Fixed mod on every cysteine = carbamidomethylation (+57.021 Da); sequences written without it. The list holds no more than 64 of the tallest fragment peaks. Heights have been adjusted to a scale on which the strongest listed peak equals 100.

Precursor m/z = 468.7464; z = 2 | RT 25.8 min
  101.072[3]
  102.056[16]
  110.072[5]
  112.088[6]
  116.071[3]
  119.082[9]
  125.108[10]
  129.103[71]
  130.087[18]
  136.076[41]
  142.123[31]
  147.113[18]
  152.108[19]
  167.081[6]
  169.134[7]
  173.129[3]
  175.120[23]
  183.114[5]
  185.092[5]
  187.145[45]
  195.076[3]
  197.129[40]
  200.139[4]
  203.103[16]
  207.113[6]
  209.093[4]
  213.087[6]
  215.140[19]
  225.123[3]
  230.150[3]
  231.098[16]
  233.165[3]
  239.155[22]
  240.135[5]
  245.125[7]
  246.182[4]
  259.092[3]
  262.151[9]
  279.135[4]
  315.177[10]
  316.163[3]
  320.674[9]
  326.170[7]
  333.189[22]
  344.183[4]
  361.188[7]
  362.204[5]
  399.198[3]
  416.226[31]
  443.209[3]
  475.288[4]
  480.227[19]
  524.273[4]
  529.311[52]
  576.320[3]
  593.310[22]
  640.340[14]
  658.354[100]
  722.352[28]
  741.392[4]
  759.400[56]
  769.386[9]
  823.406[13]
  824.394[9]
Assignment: LTELM[Oxidation]ASR
Assignment confidence: 99%
PTMs: oxidation on M5
Molecular formula: C38H69N11O14S
Precursor mass error: +3.9 ppm
Share of listed intensity explained: 55%
Bond coverage: 7 of 7
Order not shown by the fragments: none
What each peak is:
ion	m/z
E immonium	102.056
R-NH3 immonium	112.088
y1	175.120
a2	187.145
b2-H2O	197.129
b2	215.140
y2-NH3	245.125
y2	262.151
y3-H2O	315.177
y3-NH3	316.163
b3-H2O	326.170
y3	333.189
b3	344.183
y4-CH4SO	416.226
y4	480.227
y5-CH4SO	529.311
y5	593.310
y6-CH4SO	658.354
y6	722.352
y7-CH4SO	759.400
y7	823.406

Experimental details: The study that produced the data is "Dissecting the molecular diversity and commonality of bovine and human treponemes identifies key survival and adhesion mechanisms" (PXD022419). Experimental condition: organism: Treponema sp. T19; material: cell pellet. The protein sample was treated with trypsin for digestion. MS/MS acquired on Q Exactive.